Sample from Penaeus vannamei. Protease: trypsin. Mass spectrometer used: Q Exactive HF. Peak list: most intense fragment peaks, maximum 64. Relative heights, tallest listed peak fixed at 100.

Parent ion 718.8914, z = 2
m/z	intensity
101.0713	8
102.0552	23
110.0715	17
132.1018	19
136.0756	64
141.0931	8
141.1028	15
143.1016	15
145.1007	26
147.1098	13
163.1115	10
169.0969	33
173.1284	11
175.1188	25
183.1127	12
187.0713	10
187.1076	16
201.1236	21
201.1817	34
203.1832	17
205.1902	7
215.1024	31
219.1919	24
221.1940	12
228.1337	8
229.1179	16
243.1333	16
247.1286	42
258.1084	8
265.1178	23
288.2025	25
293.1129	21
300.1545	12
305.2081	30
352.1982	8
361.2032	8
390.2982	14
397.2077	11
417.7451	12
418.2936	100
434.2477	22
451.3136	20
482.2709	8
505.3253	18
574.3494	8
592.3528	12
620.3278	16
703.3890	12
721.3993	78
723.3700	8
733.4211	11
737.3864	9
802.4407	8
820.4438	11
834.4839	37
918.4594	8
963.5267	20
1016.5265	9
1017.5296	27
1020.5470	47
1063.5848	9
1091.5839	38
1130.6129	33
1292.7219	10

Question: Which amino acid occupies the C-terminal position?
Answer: L/I (leucine or isoleucine).

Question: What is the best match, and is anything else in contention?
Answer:
* [+304.2054]-ISSELEGAVDL (prob. 99%)

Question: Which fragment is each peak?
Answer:
132.1018: y1+
247.1286: y2+
418.2936: b1+
505.3253: b2+
592.3528: b3+
721.3993: b4+
834.4839: b5+
963.5267: b6+
1020.5470: b7+
1091.5839: b8+
229.1179: y2-H2O+
574.3494: b3-H2O+
703.3890: b4-H2O+
390.2982: a1+
1063.5848: a8+
228.1337: int. GAV
258.1084: int. EGA
300.1545: int. LEG
102.0552: immonium E

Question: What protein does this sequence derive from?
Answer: Voltage-dependent anion-selective channel (C7M84_004204, A0A423TL51), residues 197 to 207; number of other genes with the same peptide: 1.

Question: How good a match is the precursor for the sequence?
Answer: The m/z calculates to 718.8929, so the error is -2.1 ppm.